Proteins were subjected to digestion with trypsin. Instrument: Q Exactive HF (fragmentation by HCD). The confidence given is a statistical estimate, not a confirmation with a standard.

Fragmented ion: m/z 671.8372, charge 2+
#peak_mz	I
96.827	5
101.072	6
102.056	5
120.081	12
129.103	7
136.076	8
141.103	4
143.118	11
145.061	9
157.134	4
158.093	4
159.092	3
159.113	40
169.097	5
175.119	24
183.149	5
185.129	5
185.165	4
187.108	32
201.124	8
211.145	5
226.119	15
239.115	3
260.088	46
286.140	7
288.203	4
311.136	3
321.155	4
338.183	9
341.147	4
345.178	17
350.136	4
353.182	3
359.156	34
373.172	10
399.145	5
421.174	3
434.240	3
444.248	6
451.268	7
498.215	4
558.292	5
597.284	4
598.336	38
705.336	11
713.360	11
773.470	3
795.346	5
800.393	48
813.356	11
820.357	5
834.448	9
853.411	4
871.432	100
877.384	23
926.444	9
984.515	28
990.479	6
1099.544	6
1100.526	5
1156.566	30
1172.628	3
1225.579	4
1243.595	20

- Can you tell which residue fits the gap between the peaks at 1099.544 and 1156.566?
  It works out to 57.022, which fits glycine (G) (residue mass 57.021).

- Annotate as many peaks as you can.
  120.081: imm. F; 136.076: imm. Y; 145.061: int(SG); 157.134: int(IA-CO); 158.093: y1-NH3; 159.113: a2; 169.097: b2-H2O; 175.119: y1; 185.129: int(IA); 187.108: b2; 226.119: b3-H2O; 260.088: int(SGD); 286.140: int(GDI); 321.155: y2-NH3; 338.183: y2; 341.147: b4-H2O; 350.136: int(SDF); 359.156: b4; 373.172: int(SGDI); 421.174: int(ASDF); 434.240: y3-NH3; 451.268: y3; 598.336: y4; 713.360: y5; 800.393: y6; 871.432: y7; 984.515: y8; 1099.544: y9; 1156.566: y10; 1225.579: y11-H2O; 1243.595: y11

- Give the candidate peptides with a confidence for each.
  - VSGDIASDFLYR	confident

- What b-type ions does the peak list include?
  b2 and b4.

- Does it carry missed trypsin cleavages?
  No site was missed.

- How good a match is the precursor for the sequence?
  m/z (calc) = 671.8355; error = +2.5 ppm.

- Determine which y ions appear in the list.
  y1, y2, y3, y4, y5, y6, y7, y8, y9, y10 and y11.